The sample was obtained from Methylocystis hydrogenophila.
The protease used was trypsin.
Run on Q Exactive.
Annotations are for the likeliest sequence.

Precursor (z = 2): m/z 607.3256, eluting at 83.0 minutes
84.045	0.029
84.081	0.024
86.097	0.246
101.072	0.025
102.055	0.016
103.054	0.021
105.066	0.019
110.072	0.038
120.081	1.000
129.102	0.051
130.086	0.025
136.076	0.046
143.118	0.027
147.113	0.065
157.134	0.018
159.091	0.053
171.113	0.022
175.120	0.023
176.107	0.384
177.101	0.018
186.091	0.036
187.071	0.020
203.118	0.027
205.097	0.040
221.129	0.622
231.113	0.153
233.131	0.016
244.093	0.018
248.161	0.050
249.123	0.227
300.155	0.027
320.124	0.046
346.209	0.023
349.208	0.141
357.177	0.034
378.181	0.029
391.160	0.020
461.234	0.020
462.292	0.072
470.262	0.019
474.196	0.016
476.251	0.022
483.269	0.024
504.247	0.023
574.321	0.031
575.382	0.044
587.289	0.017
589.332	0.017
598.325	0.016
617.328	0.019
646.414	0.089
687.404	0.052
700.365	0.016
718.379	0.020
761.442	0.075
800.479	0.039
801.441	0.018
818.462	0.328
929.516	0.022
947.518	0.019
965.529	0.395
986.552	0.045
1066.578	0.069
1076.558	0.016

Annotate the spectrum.
y1 +K (147.113); y2 +T (248.161); y3 +T (349.208); y4 +L (462.292); y5 +L (575.382); y6 +A (646.414); y7 +D (761.442); y8 +G (818.462); y9 +F (965.529); y9++ (483.269); y10 +T (1066.578); b2 +FT (249.123); y1-H2O (129.102); y1-NH3 (130.086); y8-NH3 (801.441); y9-H2O (947.518); b2-H2O (231.113); b3-H2O (378.181); a2 (221.129); p-H2O++ (598.325); internal-FG-CO (177.101); internal-DA (187.071); internal-FG (205.097); internal-GDA (244.093); internal-DAL (300.155); internal-FGD (320.124); internal-GDAL (357.177); internal-FGDA (391.160); immonium K-NH3 (84.081); immonium L/I (86.097); immonium F (120.081)

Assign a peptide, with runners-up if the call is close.
FTFGDALLTTK
Match confidence: confident, 99%
Other possibilities: n/a